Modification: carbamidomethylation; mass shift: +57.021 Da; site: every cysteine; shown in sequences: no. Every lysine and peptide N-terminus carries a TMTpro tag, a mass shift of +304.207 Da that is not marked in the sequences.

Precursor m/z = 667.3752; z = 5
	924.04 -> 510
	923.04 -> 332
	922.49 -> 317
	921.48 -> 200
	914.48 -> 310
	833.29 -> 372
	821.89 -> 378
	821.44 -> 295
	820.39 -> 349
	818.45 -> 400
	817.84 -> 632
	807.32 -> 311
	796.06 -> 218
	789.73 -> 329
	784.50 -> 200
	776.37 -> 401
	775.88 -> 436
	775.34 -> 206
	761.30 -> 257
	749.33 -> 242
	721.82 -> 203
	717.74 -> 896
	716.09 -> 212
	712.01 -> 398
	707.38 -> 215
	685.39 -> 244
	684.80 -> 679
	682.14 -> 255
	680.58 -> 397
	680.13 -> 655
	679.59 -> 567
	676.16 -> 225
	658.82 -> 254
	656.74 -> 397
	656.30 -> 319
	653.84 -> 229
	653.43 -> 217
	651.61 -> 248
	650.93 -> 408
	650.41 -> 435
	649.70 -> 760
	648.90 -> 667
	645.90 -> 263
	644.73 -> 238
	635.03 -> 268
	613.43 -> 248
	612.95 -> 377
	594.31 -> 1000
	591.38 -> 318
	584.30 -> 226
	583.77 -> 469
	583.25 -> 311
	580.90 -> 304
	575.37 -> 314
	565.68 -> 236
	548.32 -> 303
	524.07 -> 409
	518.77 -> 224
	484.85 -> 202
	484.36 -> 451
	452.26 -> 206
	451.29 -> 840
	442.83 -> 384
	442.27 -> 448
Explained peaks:
451.29	y1 +K
707.38	b3 +CLE
820.39	b4 +L
648.90	b8++
452.26	y1 isotope
Ranked matches:
1. CLELFSELAEDKENYKK [0.99]
Modified residues: only the fixed ones
Molecular formula: C125[13C]28H246N26[15N]8O44S
Calculated mass: 3331.8480 Da
Precursor mass error: -2.5 ppm
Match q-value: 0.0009
Organism: Homo sapiens
Order not shown by the fragments: C1-E3, F5-L8, A9-K16

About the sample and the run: Species of origin: Homo sapiens. The sample: material: cultured cells; mixed conditions: mesothelioma patient-derived cell lines 7T, 8T, 13T and healthy primary control cells. Digestion of the proteins employed trypsin. Mass spectrometer: Orbitrap Fusion Lumos. Fragmentation method: CID. Fragment tolerance: 0.5 m/z.